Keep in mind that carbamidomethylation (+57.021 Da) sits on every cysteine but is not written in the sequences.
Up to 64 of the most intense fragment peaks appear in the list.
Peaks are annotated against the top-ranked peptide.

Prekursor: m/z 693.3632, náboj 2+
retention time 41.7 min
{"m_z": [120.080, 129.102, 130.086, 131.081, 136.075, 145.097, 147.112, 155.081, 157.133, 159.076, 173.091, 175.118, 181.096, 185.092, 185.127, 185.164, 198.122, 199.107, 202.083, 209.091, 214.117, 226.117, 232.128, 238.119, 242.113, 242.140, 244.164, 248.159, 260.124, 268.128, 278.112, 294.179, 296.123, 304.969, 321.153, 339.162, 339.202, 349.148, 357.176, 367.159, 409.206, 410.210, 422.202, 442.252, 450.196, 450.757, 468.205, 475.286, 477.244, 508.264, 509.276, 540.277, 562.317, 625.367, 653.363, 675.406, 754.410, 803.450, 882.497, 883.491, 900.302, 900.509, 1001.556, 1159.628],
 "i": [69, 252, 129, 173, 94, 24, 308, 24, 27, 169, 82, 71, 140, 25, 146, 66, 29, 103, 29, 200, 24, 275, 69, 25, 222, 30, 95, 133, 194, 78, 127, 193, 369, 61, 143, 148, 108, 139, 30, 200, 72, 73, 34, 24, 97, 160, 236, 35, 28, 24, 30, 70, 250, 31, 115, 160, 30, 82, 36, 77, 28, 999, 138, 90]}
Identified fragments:
y1 +K	147.112
y2 +T	248.159
y4 +NL	475.286
y5 +S	562.317
y6 +I	675.406
y7 +Q	803.450
y8 +P	900.509
y8²⁺	450.757
y9 +T	1001.556
y11 +SA	1159.628
y1-H2O	129.102
y1-NH3	130.086
y8-H2O	882.497
y8-NH3	883.491
b2-H2O	209.091
b3-H2O	296.123
b4-H2O	367.159
b5-H2O	468.205
a2	199.107
int. SA-CO	131.081
int. AT-CO	145.097
int. AT-H2O	155.081
int. SA	159.076
int. AT	173.091
int. PS	185.092
int. PQ-CO	198.122
int. SN	202.083
int. PQ	226.117
int. SAT-H2O	242.113
int. SAT	260.124
int. PQI	339.202
int. PSAT	357.176
int. PQISN	540.277
ID: EPSATPQISNLTK
Posterior probability: 99%
Modified residues: none; Calculated monoisotopic mass: 1384.7198 Da; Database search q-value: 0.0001; From protein: CAP-Gly domain-containing linker protein 1 (Clip1, Q922J3); Protein positions: 177-189; Precursor neutral mass: 1384.712 Da; Residues whose order the peaks leave open: E1-P2, S3-A4, N10-L11

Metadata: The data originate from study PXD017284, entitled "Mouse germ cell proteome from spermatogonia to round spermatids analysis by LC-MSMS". The biological source of the sample is Mus musculus. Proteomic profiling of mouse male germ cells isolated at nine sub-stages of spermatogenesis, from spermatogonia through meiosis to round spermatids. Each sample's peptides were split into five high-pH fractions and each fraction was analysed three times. Sample details: material: male germ cells; fraction: fraction 2. Protein digestion was performed with trypsin. The instrument was Q Exactive HF, and the fragmentation method was HCD.